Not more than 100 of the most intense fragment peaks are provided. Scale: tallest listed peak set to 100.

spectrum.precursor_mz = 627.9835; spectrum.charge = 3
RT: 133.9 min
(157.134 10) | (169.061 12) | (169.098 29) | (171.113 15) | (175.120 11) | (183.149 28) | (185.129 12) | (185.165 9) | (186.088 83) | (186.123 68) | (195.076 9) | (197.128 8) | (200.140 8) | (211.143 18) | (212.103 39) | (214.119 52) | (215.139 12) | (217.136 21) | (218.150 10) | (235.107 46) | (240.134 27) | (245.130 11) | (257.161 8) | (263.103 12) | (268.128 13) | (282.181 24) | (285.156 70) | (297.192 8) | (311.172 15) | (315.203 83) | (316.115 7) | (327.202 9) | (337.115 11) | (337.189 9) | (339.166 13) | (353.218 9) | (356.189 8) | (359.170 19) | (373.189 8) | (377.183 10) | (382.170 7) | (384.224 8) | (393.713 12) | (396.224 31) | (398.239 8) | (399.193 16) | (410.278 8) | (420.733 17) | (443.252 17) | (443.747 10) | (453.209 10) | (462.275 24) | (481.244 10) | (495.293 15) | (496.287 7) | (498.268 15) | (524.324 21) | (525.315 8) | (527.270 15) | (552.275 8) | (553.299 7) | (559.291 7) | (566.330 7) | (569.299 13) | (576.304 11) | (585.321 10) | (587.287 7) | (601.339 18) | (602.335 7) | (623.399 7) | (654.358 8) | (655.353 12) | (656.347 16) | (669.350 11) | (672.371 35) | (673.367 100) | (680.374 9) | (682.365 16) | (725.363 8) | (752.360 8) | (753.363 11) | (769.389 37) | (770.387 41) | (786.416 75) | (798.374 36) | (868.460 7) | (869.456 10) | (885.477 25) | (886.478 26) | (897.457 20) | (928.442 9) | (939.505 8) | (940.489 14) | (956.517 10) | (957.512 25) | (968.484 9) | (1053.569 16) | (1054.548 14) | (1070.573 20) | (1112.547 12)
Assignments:
- y1+, 175.120
- y6+, 682.365
- y7++, 399.193
- y8+, 928.442
- y10+, 1112.547
- b7+, 770.387
- a2+, 215.139
Sequence: ELAEDVIAIMDHAGIER
Chance of being right: 90%
Mods: none | Theoretical neutral mass: 1880.9302 Da | Explained intensity: 6% | Bond coverage: 5 of 16 | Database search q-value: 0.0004 | Organism: Cupriavidus metallidurans | Order not fixed by the main ion series: E1-I7, A8-I9, H12-E16

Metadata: Sample source (organism): Cupriavidus metallidurans CH34. Recorded for this sample: medium: Tris-buffered mineral salt medium with sodium gluconate. Cleavage enzyme: trypsin. Run on Orbitrap Exploris 480, fragmented with HCD.